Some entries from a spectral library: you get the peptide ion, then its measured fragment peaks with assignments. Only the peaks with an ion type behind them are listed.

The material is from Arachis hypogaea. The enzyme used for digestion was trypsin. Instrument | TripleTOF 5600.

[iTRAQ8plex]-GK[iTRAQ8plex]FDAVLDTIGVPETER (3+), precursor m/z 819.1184
175.118 = 680 (y1); 362.228 = 334 (b1); 614.277 = 600 (y5-NH3); 631.299 = 999 (y5);
670.413 = 329 (b7 2+); 727.936 = 412 (b8 2+); 787.398 = 819 (y7); 900.477 = 486 (y8);
1001.510 = 865 (y9); 1056.618 = 888 (b4); 1116.544 = 383 (y10); 1127.646 = 482 (b5);
1537.855 = 351 (b9-H2O)
Confidence: 99%

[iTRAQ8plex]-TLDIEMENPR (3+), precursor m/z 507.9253
104.055 = 95 (M immonium); 158.093 = 113 (y1-NH3); 175.118 = 340 (y1); 255.146 = 611 (y2-NH3);
272.173 = 430 (y2); 369.192 = 350 (y3-NH3); 386.212 = 244 (y3); 406.255 = 278 (b1);
491.342 = 130 (a2); 501.339 = 104 (b2-H2O); 515.248 = 252 (y4); 519.333 = 105 (b2);
616.358 = 114 (b3-H2O); 634.373 = 999 (b3); 646.299 = 978 (y5); 747.445 = 147 (b4);
757.324 = 181 (y6-H2O); 775.332 = 435 (y6)
Confidence: 99%

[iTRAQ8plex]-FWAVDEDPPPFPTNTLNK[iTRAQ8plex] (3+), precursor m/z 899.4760
305.214 = 313 (tag ion); 424.286 = 297 (a1); 451.323 = 726 (y1); 452.282 = 996 (b1);
610.365 = 341 (a2); 638.370 = 455 (b2); 709.387 = 999 (b3); 808.476 = 356 (b4);
923.496 = 485 (b5); 1052.536 = 362 (b6); 1091.653 = 756 (y7); 1149.545 = 325 (b7-H2O);
1167.555 = 711 (b7); 1335.733 = 305 (y9); 1432.805 = 565 (y10); 1529.852 = 296 (y11)
Confidence: 99%